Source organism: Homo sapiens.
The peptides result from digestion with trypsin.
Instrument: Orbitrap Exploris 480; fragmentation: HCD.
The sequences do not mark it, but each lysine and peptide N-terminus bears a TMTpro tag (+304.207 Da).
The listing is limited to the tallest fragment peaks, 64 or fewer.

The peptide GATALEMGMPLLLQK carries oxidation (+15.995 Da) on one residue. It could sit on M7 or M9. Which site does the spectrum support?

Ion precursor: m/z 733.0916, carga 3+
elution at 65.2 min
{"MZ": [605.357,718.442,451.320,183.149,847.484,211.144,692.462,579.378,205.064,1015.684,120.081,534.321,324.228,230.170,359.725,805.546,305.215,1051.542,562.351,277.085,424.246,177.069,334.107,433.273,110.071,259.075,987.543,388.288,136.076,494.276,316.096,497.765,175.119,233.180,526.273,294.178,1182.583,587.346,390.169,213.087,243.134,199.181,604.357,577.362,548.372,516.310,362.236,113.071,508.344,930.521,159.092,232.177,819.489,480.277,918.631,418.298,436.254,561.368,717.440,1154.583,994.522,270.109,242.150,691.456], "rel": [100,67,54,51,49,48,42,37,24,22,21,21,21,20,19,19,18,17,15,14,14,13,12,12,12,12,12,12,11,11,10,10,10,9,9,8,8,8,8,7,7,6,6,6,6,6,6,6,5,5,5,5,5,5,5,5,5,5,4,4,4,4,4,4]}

Localized to M7: GATALEM(+15.99)GMPLLLQK. The signal assigned to b7 at 994.522 and b8 at 1051.542 is compatible with M7 and not with M9.

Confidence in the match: 0.99
Labelled peaks:
- b4, 605.357
- b5, 718.442
- y1, 451.320
- internal-PL-CO, 183.149
- b6, 847.484
- internal-PL, 211.144
- y3, 692.462
- y2, 579.378
- internal-M(+15.99)G, 205.064
- y6, 1015.684
- b3, 534.321
- internal-PLL, 324.228
- y4, 805.546
- whole tag, 305.215
- b8, 1051.542
- y2-NH3, 562.351
- internal-EM(+15.99), 277.085
- internal-M(+15.99)G-CO, 177.069
- internal-EM(+15.99)G, 334.107
- b2, 433.273
- internal-EM(+15.99)-H2O, 259.075
- b8-CH4SO, 987.543
- internal-EM(+15.99)G-H2O, 316.096
- b9, 1182.583
- b4-H2O, 587.346
- internal-LEM(+15.99), 390.169
- internal-LE, 243.134
- a4, 577.362
- b3-H2O, 516.310
- b1, 362.236
- y6²⁺, 508.344
- b7-CH4SO, 930.521
- a6, 819.489
- y5, 918.631
- y2-H2O, 561.368
- a9, 1154.583
- b7, 994.522
- internal-LQ, 242.150